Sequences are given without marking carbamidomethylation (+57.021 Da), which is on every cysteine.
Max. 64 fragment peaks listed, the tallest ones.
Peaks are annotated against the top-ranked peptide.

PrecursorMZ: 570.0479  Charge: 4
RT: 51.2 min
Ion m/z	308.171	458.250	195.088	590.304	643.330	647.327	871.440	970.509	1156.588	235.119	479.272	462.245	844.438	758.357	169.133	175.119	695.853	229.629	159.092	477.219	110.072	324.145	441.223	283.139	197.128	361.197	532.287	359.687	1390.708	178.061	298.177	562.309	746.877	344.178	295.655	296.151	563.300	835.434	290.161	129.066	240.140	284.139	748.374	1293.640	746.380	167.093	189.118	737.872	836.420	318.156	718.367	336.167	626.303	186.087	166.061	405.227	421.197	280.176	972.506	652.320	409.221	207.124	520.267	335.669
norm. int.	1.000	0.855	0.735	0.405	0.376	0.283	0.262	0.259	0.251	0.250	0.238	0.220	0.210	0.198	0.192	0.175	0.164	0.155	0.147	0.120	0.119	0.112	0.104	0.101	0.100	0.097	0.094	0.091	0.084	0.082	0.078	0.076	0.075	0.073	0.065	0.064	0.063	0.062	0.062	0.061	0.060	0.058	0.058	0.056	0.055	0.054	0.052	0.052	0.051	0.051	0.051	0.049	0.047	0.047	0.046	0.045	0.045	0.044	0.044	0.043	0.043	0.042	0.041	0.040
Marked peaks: 175.119 y1+, 361.197 y2+, 458.250 y3+, 229.629 y3++, 643.330 y5+, 758.357 y6+, 871.440 y7+, 970.509 y8+, 1156.588 y9+, 1293.640 y10+, 647.327 y10++, 1390.708 y11+, 695.853 y11++, 746.380 y12++, 844.438 y14++, 563.300 y14+++, 195.088 b2+, 308.171 b3+, 405.227 b4+, 462.245 b5+, 590.304 b6+, 295.655 b6++, 344.178 b7++, 441.223 y3-NH3+, 626.303 y5-NH3+, 835.434 y14-H2O++, 290.161 b3-H2O+, 335.669 b7-NH3++, 167.093 a2+, 280.176 a3+, 562.309 a6+, 169.133 int. PV-CO, 186.087 int. GQ, 197.128 int. PV, 207.124 int. PH-CO, 235.119 int. PH, 283.139 int. PGQ, 284.139 int. PW, 296.151 int. HW-CO, 298.177 int. PVT, 318.156 int. TPH-H2O, 324.145 int. HW, 336.167 int. TPH, 421.197 int. PHW, 520.267 int. PHWV, 532.287 int. PVTPH, 718.367 int. PVTPHW, 748.374 int. PHWVLD, 110.072 imm(H), 159.092 imm(W), 746.877 y12++ iso1
Likeliest peptide: GHIPGQPVTPHWVLDGQPWR
Certainty: secure, 99%
Alternative assignments: none in contention
Modified residues: none
Formula: C106H153N31O26
Mass error: +1.0 ppm
Bonds covered: 17 of 19
From protein: Disintegrin and metalloproteinase domain-containing protein 33 (ADAM33, Q9BZ11)
Species: Homo sapiens
Observed mass: 2276.162 Da
Residues the ladder does not order: G1-H2, G16-Q17

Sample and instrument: Species of origin: Homo sapiens. Precursors were fragmented using HCD.